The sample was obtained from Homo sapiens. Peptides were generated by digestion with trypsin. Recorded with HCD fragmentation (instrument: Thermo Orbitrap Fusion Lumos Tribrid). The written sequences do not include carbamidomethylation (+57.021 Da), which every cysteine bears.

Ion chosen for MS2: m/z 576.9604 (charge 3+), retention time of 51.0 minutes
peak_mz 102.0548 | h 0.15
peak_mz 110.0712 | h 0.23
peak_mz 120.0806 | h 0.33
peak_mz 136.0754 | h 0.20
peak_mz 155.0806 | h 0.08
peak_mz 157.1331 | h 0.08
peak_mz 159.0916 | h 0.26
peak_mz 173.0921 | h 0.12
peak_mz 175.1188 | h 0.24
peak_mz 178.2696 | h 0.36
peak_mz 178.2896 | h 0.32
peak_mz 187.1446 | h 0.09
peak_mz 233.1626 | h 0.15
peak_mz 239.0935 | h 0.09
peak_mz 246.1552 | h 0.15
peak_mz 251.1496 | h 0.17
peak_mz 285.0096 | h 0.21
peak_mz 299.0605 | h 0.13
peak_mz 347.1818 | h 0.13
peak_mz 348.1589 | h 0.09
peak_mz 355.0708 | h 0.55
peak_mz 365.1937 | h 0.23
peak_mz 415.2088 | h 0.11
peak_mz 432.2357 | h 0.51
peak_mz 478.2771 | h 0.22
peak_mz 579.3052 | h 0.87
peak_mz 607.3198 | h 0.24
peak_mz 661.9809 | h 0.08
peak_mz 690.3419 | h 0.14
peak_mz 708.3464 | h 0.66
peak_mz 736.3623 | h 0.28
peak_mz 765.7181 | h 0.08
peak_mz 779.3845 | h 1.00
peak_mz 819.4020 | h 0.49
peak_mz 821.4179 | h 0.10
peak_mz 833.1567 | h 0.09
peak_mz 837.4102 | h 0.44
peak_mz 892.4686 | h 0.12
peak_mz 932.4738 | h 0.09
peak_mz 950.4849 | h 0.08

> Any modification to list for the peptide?
No.

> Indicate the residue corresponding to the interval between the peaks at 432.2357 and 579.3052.
The observed gap, 147.0695, agrees with the residue mass of phenylalanine (F), 147.0684.

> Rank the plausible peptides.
{"NLHLEETLAEFWAR": 0.99}

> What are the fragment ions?
175.1188 = y1, 246.1552 = y2, 432.2357 = y3, 579.3052 = y4, 708.3464 = y5, 779.3845 = y6, 892.4686 = y7, 365.1937 = b3, 478.2771 = b4, 607.3198 = b5, 736.3623 = b6, 837.4102 = b7, 415.2088 = y3-17, 690.3419 = y5-18, 347.1818 = b3-18, 819.4020 = b7-18, 251.1496 = internal-LH, 102.0548 = imm. E, 110.0712 = imm. H, 120.0806 = imm. F, 159.0916 = imm. W

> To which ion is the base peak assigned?
The peak at m/z 779.3845 is y6: the last 6 residues (AEFWAR), charge 1+.

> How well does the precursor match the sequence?
The computed m/z is 576.9616; the error is therefore -2.2 ppm.

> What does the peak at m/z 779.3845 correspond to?
Ion y6 is the peak at m/z 779.3845: the last 6 residues (AEFWAR), charge 1+.

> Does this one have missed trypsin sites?
No.